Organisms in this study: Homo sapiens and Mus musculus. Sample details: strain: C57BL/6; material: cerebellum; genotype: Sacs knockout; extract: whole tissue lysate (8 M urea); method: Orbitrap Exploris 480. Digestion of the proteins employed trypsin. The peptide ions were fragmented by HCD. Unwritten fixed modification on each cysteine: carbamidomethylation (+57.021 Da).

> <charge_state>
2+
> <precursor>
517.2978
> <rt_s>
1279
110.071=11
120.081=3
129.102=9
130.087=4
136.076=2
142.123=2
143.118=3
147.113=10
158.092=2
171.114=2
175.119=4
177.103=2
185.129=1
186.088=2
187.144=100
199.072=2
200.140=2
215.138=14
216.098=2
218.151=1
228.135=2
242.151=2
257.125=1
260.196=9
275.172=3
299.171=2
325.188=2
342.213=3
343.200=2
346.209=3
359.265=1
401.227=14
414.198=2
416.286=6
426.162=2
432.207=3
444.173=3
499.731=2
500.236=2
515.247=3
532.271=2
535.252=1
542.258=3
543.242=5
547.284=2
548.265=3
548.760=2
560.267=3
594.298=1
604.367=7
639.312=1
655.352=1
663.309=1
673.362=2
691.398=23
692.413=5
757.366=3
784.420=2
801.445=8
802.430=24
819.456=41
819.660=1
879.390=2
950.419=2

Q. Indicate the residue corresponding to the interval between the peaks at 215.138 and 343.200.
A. The gap is 128.062, which matches glutamine (Q), residue mass 128.059.

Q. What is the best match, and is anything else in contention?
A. TIQSSTGVIK 0.99

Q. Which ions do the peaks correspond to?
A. y(1)-H2O 129.10; y(1)-NH3 130.09; y(1) 147.11; a(2) 187.14; b(2) 215.14; internal QS 216.10; internal IQ 242.15; y(2) 260.20; b(3)-H2O 325.19; b(3) 343.20; y(3) 359.27; y(8)-H2O^2 401.23; y(4) 416.29; b(5)-NH3 500.24; y(6) 604.37; y(7) 691.40; b(8)-NH3 757.37; y(8)-H2O 801.45; y(8)-NH3 802.43; y(8) 819.46

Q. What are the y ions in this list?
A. y1, y2, y3, y4, y6, y7 and y8.

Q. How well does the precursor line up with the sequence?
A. m/z calculated: 517.2980. Resulting error: -0.5 ppm.

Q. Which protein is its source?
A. Disks large-associated protein 1 (Dlgap1, Q9D415, Mus musculus), residues 531 to 540 (not unique: other genes encoding it, 1).

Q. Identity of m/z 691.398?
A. The signal at m/z 691.398 corresponds to y(7), namely the last 7 residues (SSTGVIK), charge 1+.